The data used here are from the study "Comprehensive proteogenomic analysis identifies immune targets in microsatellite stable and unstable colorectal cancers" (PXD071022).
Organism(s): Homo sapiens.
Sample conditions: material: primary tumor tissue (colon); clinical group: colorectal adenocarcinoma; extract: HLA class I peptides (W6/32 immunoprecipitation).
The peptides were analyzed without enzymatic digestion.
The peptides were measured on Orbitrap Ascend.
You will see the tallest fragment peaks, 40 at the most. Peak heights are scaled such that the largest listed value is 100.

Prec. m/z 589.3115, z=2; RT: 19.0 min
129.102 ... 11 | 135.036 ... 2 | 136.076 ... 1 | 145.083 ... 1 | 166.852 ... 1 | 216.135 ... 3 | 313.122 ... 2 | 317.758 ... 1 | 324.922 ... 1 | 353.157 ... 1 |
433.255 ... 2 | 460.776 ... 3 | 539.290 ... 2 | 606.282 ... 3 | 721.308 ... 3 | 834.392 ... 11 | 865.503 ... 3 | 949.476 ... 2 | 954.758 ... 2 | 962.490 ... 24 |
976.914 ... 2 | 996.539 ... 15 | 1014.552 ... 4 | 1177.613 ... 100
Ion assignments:
imm. Y: 136.08
b2: 216.14
y2: 313.12
b7^2+: 433.26
y4: 606.28
y5: 721.31
y6: 834.39
b7: 865.50
y7: 962.49
b8: 996.54
prec: 1177.61
Candidate peptides:
1) SKKIDRHMY	0.99
Explained intensity: 83%
Bond coverage: 6 of 8
Protein: Large ribosomal subunit protein eL19 (RPL19, P84098)
Protein positions: 112-120
Species: Homo sapiens
Observed mass: 1176.608 Da
Order not shown by the fragments: S1-K2, R6-H7